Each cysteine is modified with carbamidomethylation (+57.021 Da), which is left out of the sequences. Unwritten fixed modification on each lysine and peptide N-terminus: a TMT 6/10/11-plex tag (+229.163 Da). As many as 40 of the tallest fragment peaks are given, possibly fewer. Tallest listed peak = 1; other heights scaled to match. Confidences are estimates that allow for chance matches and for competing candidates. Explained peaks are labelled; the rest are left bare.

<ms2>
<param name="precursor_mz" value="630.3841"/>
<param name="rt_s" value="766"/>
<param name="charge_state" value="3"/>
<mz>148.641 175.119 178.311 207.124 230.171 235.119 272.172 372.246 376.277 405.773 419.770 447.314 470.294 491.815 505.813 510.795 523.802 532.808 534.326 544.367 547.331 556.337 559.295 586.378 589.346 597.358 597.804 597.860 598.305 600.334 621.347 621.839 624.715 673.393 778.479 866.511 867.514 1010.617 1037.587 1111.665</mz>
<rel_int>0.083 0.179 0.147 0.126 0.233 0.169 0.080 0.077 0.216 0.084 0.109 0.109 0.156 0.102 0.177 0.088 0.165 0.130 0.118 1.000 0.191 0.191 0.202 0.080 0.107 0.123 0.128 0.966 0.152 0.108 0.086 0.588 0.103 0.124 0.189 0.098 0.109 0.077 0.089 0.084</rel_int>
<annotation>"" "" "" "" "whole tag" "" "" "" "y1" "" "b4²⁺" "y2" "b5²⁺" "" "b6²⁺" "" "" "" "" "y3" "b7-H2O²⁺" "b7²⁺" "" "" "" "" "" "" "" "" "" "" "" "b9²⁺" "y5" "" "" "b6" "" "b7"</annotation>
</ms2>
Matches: {"KGGHTATPHPAK": "very strong, 99%"}
Error: +2.8 ppm; Intensity explained: 39%; Cleavages seen: 7 of 11; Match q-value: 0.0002; Residues the ladder does not order: K1-H4, P8-H9

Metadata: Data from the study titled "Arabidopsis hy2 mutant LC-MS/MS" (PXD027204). The sample under study is from Arabidopsis thaliana. The study asks how the phytochromobilin synthase gene HY2 takes part in the salt stress response of Arabidopsis. Seedlings of wild type (Col-4) and the hy2 mutant were treated with 200 mM NaCl or water (mock) for 5 h. Proteins were compared by TMT6-labelled quantitative proteomics with peptide pre-fractionation. Sample details: strain: Col-4; material: seedlings; genotype: wild type; medium: half-strength Murashige and Skoog, 1% sucrose, agar; fraction: 5. Digestion enzyme: trypsin. Recorded with HCD fragmentation (instrument: Orbitrap Fusion Lumos).